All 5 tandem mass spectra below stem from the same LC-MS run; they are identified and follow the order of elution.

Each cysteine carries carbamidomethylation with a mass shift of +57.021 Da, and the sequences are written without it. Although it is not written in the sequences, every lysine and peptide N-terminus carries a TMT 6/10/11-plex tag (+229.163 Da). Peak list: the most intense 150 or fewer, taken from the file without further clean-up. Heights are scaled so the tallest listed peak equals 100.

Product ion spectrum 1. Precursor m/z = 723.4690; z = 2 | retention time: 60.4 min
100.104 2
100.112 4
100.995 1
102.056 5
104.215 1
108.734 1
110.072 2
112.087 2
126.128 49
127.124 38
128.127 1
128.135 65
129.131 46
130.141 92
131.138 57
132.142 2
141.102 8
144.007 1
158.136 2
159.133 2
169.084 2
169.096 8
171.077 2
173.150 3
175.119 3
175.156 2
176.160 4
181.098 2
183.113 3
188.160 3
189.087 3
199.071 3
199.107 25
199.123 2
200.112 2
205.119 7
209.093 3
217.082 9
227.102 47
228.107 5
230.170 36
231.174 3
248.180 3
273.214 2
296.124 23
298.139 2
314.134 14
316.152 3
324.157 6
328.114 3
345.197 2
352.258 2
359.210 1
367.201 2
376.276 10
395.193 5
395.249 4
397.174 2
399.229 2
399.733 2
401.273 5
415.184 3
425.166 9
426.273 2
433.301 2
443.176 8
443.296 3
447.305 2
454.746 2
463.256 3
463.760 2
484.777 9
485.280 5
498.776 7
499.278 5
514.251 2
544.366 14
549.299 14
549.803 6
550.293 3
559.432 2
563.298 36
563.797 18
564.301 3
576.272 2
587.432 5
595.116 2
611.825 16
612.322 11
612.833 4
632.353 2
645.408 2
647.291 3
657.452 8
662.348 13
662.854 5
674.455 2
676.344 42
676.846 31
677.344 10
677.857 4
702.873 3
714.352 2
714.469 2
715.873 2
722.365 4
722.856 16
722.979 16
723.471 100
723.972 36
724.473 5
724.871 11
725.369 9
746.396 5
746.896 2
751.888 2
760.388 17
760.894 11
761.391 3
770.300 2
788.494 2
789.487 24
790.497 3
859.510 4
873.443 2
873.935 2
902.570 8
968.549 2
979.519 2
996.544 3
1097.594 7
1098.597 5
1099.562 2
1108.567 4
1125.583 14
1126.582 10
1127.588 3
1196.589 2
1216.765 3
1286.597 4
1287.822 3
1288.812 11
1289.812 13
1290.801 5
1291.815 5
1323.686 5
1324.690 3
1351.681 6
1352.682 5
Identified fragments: 376.276: y1 | 544.366: y3 | 657.452: y4 | 859.510: y6 | 587.432: b1 | 674.455: b2 | 789.487: b3 | 902.570: b4 | 559.432: a1 | 714.469: precursor-H2O++ | 723.471: precursor++ | 230.170: cleaved tag | 126.128: reporter | 127.124: reporter | 128.127: reporter | 128.135: reporter | 129.131: reporter | 130.141: reporter | 131.138: reporter | 132.142: reporter isotope | 231.174: cleaved tag isotope | 723.972: precursor++ isotope | 724.473: precursor++ 2nd isotope | 790.497: b3 isotope
Peptide candidates:
1) KSDIPAK	90%
Matched intensity: 44%
Measured neutral mass: 1444.923 Da
Residues the ladder does not order: P5-A6
Probably co-isolated: GRPQEAGAEPEPAPESEVS/3 at m/z 722.69, with 205.119: y2 | 443.296: b2 | 647.291: y6 | 996.544: b8 | 1125.583: b9 | 1351.681: b11

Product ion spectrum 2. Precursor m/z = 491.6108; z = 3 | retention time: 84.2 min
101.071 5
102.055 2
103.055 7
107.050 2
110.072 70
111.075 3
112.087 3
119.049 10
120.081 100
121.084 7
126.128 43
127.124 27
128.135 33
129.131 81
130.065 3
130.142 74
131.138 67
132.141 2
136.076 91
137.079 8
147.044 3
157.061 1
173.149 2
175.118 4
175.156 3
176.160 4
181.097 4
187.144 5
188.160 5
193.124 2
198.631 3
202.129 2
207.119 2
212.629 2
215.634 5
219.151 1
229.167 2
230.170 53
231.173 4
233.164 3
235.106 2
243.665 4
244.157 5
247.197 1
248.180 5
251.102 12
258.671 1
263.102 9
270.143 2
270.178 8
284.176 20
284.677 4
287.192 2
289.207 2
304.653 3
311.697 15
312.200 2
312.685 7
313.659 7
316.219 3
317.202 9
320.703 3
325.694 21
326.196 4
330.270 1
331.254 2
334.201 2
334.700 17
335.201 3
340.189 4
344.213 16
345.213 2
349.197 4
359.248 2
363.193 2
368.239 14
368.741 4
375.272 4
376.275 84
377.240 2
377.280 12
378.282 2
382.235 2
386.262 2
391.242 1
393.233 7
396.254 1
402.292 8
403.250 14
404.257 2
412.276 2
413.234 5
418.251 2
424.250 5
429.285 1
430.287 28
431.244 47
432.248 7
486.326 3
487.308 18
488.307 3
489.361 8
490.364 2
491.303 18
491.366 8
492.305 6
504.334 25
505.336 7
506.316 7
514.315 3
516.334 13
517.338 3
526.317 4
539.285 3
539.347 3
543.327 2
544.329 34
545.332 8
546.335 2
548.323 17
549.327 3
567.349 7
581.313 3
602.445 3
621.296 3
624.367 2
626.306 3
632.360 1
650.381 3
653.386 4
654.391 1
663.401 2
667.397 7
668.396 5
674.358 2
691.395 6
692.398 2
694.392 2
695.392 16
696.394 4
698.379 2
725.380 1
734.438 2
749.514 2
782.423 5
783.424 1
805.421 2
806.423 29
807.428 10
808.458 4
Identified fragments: 376.275: y1 | 504.334: y2 | 667.397: y3 | 334.201: y3++ | 782.423: y4 | 344.213: b1 | 431.244: b2 | 544.329: b3 | 691.395: b4 | 806.423: b5 | 359.248: y1-NH3 | 486.326: y2-H2O | 487.308: y2-NH3 | 244.157: y2-NH3++ | 413.234: b2-H2O | 526.317: b3-H2O | 316.219: a1 | 403.250: a2 | 516.334: a3 | 663.401: a4 | 235.106: int FD-CO | 263.102: int FD | 101.071: Imm-Q | 120.081: Imm-F | 136.076: Imm-Y | 230.170: cleaved tag | 126.128: reporter | 127.124: reporter | 128.135: reporter | 129.131: reporter | 130.142: reporter | 131.138: reporter | 121.084: Imm-F isotope | 132.141: reporter isotope | 137.079: Imm-Y isotope | 231.173: cleaved tag isotope | 345.213: b1 isotope | 377.280: y1 isotope | 378.282: y1 2nd isotope | 404.257: a2 isotope | 432.248: b2 isotope | 488.307: y2-NH3 isotope | 505.336: y2 isotope | 517.338: a3 isotope | 545.332: b3 isotope | 546.335: b3 2nd isotope | 668.396: y3 isotope | 692.398: b4 isotope | 783.424: y4 isotope | 807.428: b5 isotope
Peptide candidates:
1) NSLFDYQK	99%
Matched intensity: 65%
Organism: Canis lupus
Measured neutral mass: 1471.811 Da
Residues the ladder does not order: none

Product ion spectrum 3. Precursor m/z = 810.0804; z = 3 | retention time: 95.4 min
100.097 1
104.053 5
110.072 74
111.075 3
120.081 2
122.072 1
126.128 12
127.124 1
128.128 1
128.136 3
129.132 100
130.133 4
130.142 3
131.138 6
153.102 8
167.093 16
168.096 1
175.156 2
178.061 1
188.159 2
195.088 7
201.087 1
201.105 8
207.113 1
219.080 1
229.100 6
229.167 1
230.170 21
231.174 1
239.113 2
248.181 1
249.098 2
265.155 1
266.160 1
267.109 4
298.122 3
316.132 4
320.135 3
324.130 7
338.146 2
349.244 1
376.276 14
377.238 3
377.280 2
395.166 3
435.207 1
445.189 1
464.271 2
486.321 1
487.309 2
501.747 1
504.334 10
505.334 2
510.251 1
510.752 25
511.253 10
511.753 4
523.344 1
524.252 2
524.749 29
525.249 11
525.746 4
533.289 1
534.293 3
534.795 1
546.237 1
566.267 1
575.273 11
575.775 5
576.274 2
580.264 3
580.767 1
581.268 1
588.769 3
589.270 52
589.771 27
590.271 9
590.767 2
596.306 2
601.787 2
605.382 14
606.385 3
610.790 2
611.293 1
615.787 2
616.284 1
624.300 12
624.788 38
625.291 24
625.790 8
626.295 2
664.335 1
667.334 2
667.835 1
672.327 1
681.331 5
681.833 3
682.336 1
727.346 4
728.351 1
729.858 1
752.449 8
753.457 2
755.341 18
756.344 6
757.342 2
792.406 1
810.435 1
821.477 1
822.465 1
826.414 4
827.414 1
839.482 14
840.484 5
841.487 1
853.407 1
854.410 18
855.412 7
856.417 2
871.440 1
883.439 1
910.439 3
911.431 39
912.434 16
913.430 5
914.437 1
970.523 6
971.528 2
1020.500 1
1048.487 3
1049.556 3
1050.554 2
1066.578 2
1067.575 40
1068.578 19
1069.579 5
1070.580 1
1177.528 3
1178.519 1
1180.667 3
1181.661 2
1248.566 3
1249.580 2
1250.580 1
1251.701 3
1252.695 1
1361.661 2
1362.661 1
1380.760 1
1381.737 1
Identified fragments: 376.276: y1 | 504.334: y2 | 605.382: y3 | 752.449: y4 | 839.482: y5 | 970.523: y6 | 1067.575: y7 | 534.293: y7++ | 1180.667: y8 | 1251.701: y9 | 377.238: b1 | 464.271: b2 | 624.300: b3 | 755.341: b4 | 854.410: b5 | 911.431: b6 | 1048.487: b7 | 524.749: b7++ | 1177.528: b8 | 589.270: b8++ | 1248.566: b9 | 624.788: b9++ | 1361.661: b10 | 681.331: b10++ | 729.858: b11++ | 486.321: y2-H2O | 487.309: y2-NH3 | 821.477: y5-H2O | 1049.556: y7-H2O | 580.264: b8-H2O++ | 615.787: b9-H2O++ | 672.327: b10-H2O++ | 349.244: a1 | 596.306: a3 | 727.346: a4 | 826.414: a5 | 883.439: a6 | 1020.500: a7 | 167.093: int GH-CO | 195.088: int GH | 201.087: int EA | 201.105: int PM-CO | 219.080: int MS | 229.100: int PM | 239.113: int HE-CO | 249.098: int HE-H2O | 267.109: int HE | 298.122: int PMS-H2O | 316.132: int PMS | 320.135: int HEA-H2O | 324.130: int GHE | 338.146: int HEA | 395.166: int GHEA | 104.053: Imm-M | 110.072: Imm-H | 120.081: Imm-F | 230.170: cleaved tag | 126.128: reporter | 127.124: reporter | 128.128: reporter | 128.136: reporter | 129.132: reporter | 130.133: reporter | 130.142: reporter | 131.138: reporter | 111.075: Imm-H isotope | 168.096: int GH-CO isotope | 231.174: cleaved tag isotope | 377.280: y1 isotope | 505.334: y2 isotope | 525.249: b7++ isotope | 525.746: b7++ 2nd isotope | 534.795: y7++ isotope | 580.767: b8-H2O++ isotope | 581.268: b8-H2O++ 2nd isotope | 589.771: b8++ isotope | 590.271: b8++ 2nd isotope | 606.385: y3 isotope | 616.284: b9-H2O++ isotope | 625.291: b9++ isotope | 625.790: b9++ 2nd isotope | 626.295: b9++ 3rd isotope | 681.833: b10++ isotope | 682.336: b10++ 2nd isotope | 728.351: a4 isotope | 753.457: y4 isotope | 756.344: b4 isotope | 757.342: b4 2nd isotope | 827.414: a5 isotope | 840.484: y5 isotope | 841.487: y5 2nd isotope | 855.412: b5 isotope | 856.417: b5 2nd isotope | 912.434: b6 isotope | 913.430: b6 2nd isotope | 914.437: b6 3rd isotope | 971.528: y6 isotope | 1050.554: y7-H2O isotope | 1068.578: y7 isotope | 1069.579: y7 2nd isotope | 1070.580: y7 3rd isotope | 1181.661: y8 isotope | 1249.580: b9 isotope | 1250.580: b9 2nd isotope | 1252.695: y9 isotope | 1362.661: b10 isotope
Peptide candidates:
1) FSCMVGHEALPMSFTQK	99%
Matched intensity: 88%
Measured neutral mass: 2427.219 Da
Residues the ladder does not order: none

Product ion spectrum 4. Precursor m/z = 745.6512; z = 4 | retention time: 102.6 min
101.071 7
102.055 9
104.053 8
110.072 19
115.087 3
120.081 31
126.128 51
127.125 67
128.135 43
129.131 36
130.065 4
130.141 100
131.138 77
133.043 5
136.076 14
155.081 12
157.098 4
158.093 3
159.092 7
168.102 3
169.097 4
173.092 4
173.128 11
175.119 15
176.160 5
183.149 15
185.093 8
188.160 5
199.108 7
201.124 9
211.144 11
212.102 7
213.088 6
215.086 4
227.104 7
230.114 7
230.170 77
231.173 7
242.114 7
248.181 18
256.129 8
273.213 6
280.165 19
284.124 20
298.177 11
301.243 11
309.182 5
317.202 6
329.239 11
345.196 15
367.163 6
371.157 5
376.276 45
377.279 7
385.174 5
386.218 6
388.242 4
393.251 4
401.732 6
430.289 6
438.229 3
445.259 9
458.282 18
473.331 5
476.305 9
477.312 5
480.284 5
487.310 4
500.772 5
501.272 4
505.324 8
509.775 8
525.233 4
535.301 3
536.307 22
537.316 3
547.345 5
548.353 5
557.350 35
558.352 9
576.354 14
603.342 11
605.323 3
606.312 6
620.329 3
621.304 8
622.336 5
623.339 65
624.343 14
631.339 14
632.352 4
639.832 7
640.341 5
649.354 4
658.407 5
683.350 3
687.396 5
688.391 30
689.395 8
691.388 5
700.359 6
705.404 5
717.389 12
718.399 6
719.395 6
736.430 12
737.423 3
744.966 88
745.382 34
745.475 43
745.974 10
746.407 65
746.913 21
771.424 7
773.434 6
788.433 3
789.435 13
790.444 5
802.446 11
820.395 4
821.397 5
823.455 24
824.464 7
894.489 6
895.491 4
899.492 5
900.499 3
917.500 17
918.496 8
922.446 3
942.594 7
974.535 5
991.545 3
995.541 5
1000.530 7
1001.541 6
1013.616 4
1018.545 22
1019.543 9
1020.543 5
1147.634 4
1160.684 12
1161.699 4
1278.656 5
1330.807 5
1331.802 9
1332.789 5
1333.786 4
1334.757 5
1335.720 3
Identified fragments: 376.276: y1 | 536.307: y2 | 623.339: y3 | 736.430: y4 | 823.455: y5 | 894.489: y6 | 995.541: y7 | 1278.656: y10 | 639.832: y10++ | 683.350: y11++ | 345.196: b1 | 458.282: b2 | 557.350: b3 | 688.391: b4 | 789.435: b5 | 917.500: b6 | 1018.545: b7 | 605.323: y3-H2O | 606.312: y3-NH3 | 719.395: y4-NH3 | 771.424: b5-H2O | 899.492: b6-H2O | 1000.530: b7-H2O | 317.202: a1 | 430.289: a2 | 242.114: int SPG | 280.165: int PLS-H2O | 284.124: int PGE | 298.177: int PLS | 371.157: int SPGE | 385.174: int PGET | 101.071: Imm-Q | 102.055: Imm-E | 104.053: Imm-M | 133.043: Imm-C(cam) | 230.170: cleaved tag | 126.128: reporter | 127.125: reporter | 128.135: reporter | 129.131: reporter | 130.141: reporter | 131.138: reporter | 231.173: cleaved tag isotope | 377.279: y1 isotope | 558.352: b3 isotope | 624.343: y3 isotope | 689.395: b4 isotope | 790.444: b5 isotope | 824.464: y5 isotope | 895.491: y6 isotope | 900.499: b6-H2O isotope | 918.496: b6 isotope | 1001.541: b7-H2O isotope | 1019.543: b7 isotope | 1020.543: b7 2nd isotope
Peptide candidates:
1) DIVMTQTPLSLSVSPGETASISCK	99%
Matched intensity: 54%
Measured neutral mass: 2978.576 Da
Residues the ladder does not order: P8-V13, P15-E17

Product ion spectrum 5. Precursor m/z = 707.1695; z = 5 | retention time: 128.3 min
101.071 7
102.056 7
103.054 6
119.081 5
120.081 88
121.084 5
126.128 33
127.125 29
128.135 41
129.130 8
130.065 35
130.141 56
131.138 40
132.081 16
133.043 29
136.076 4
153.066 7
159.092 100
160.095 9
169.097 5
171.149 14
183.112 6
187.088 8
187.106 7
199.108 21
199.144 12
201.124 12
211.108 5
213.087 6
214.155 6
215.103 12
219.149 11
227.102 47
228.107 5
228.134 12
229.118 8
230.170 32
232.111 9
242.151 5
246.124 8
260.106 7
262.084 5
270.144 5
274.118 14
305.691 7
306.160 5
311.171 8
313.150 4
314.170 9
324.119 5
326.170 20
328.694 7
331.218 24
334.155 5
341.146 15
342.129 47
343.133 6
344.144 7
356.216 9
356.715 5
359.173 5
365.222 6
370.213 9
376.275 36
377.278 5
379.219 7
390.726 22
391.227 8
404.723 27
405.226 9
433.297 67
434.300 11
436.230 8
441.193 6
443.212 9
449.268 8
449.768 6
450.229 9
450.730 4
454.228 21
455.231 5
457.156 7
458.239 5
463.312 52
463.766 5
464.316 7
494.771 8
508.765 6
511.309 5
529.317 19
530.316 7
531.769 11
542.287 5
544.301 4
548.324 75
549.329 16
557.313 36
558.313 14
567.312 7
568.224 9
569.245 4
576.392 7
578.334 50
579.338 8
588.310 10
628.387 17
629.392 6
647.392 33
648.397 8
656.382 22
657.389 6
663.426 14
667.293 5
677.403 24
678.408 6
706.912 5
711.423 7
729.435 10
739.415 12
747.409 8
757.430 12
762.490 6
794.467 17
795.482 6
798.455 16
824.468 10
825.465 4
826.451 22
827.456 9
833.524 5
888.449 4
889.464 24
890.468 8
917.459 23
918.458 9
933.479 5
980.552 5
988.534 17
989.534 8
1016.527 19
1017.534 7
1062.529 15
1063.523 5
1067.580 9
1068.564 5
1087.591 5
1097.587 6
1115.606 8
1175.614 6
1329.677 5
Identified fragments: 376.275: y1 | 433.297: y2 | 548.324: y3 | 647.392: y4 | 794.467: y5 | 1067.580: y7 | 331.218: b1 | 557.313: b3 | 656.382: b4 | 757.430: b5 | 917.459: b6 | 1016.527: b7 | 1115.606: b8 | 530.316: y3-H2O | 739.415: b5-H2O | 1097.587: b8-H2O | 529.317: a3 | 628.387: a4 | 729.435: a5 | 889.464: a6 | 988.534: a7 | 314.170: int VVD | 324.119: int DPE-H2O | 326.170: int PEV | 342.129: int DPE | 344.144: int DLD | 359.173: int CVV | 443.212: int VDLD | 454.228: int PEVQ | 457.156: int DPED | 567.312: int PEVQI | 568.224: int PEDPE | 667.293: int PEDPEV | 101.071: Imm-Q | 102.056: Imm-E | 120.081: Imm-F | 133.043: Imm-C(cam) | 159.092: Imm-W | 230.170: cleaved tag | 126.128: reporter | 127.125: reporter | 128.135: reporter | 129.130: reporter | 130.141: reporter | 131.138: reporter | 121.084: Imm-F isotope | 160.095: Imm-W isotope | 343.133: int DPE isotope | 377.278: y1 isotope | 434.300: y2 isotope | 455.231: int PEVQ isotope | 549.329: y3 isotope | 558.313: b3 isotope | 629.392: a4 isotope | 648.397: y4 isotope | 657.389: b4 isotope | 890.468: a6 isotope | 918.458: b6 isotope | 989.534: a7 isotope | 1017.534: b7 isotope
Peptide candidates:
1) TPEVTCVVVDLDPEDPEVQISWFVDGK	99%
Matched intensity: 58%
Measured neutral mass: 3530.811 Da
Residues the ladder does not order: P2-E3, V9-I20, S21-W22

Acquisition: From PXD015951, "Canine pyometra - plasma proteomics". The specimen is from Canis lupus familiaris. The sample: material: blood plasma. Enzyme used for proteolysis: trypsin. The spectra were recorded on Q Exactive Plus.